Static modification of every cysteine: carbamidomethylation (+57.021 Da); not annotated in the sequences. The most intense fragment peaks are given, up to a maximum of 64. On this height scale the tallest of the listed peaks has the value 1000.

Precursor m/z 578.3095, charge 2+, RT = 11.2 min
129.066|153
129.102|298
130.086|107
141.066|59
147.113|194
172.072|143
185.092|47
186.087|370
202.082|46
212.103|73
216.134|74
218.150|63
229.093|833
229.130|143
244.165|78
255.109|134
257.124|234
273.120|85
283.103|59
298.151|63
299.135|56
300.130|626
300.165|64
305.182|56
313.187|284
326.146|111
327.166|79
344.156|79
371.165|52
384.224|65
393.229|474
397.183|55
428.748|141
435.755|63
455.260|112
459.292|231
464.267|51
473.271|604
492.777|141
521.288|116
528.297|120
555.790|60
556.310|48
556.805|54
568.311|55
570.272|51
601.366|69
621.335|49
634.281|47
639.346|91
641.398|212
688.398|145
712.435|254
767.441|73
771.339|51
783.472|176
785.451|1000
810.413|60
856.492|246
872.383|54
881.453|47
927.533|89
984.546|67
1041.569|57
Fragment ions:
- 147.113: y1
- 218.150: y2
- 305.182: y3
- 473.271: y5
- 601.366: y6
- 688.398: y7
- 785.451: y8
- 393.229: y8²⁺
- 856.492: y9
- 428.748: y9²⁺
- 927.533: y10
- 464.267: y10²⁺
- 984.546: y11
- 492.777: y11²⁺
- 1041.569: y12
- 521.288: y12²⁺
- 172.072: b2
- 229.093: b3
- 300.130: b4
- 371.165: b5
- 129.102: y1-H2O
- 130.086: y1-NH3
- 455.260: y5-H2O
- 767.441: y8-H2O
- 384.224: y8-H2O²⁺
- 129.066: internal GA
- 185.092: internal PS
- 186.087: internal GGA
- 216.134: internal SK
- 257.124: internal GGAA
- 313.187: internal PSK
- 327.166: internal AAPS
- 568.311: internal PSKPAS
Possible sequences:
1) [Carbamyl]-AGGAAPSKPASAK | 99%
Modified residues: carbamylation on the N-terminus
Formula: C48H82N16O17
Calculated mass: 1154.6044 Da
Error: +0.1 ppm
Bonds covered: 11 of 12
Protein: Nucleolar and coiled-body phosphoprotein 1 (NOLC1, Q14978)
Position in protein: 498-510

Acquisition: Source species: Homo sapiens. The sample: clinical group: histologically normal; time: adult; material: monocytes; extract: basic reversed-phase peptide fractionation; method: basic reversed-phase fractionation, LTQ Orbitrap Elite; fraction: 06. Note that fragmentation was by HCD.